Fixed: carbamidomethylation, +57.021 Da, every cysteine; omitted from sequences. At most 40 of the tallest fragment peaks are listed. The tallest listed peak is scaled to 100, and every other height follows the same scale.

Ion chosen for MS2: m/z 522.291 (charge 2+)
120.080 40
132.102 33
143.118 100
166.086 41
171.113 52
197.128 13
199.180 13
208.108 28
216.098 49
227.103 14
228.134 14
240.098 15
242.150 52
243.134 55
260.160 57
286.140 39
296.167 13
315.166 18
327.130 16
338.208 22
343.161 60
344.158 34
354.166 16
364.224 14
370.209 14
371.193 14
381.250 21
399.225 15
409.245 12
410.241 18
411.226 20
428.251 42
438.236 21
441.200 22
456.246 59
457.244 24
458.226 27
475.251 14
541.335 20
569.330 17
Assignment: GLGDIISQQL [high, 99%]
Modifications: none | Chemical formula: C45H78N12O16 | Monoisotopic mass: 1042.5659 Da | Intensity explained: 71% | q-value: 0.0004 | Protein's organism: Homo sapiens | Precursor neutral mass: 1042.567 Da | Cleavage: one end was not made by the enzyme
Ions assigned: y1+ = 132.102 | a2+ = 143.118 | b2+ = 171.113 | internal-SQ = 216.098 | b3+ = 228.134 | y2-H2O+ = 242.150 | y2-NH3+ = 243.134 | y2+ = 260.160 | internal-LGD = 286.140 | a4+ = 315.166 | b4+ = 343.161 | internal-SQQ = 344.158 | y3-H2O+ = 370.209 | y3-NH3+ = 371.193 | internal-LGDI = 399.225 | a5+ = 428.251 | b5-H2O+ = 438.236 | b5+ = 456.246 | y4-H2O+ = 457.244 | y4-NH3+ = 458.226 | y4+ = 475.251 | a6+ = 541.335 | b6+ = 569.330

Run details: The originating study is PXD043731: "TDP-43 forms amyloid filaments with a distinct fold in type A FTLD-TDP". Derived from Homo sapiens. The digestion used chymotrypsin. Spectra from Orbitrap Eclipse, fragmentation method HCD.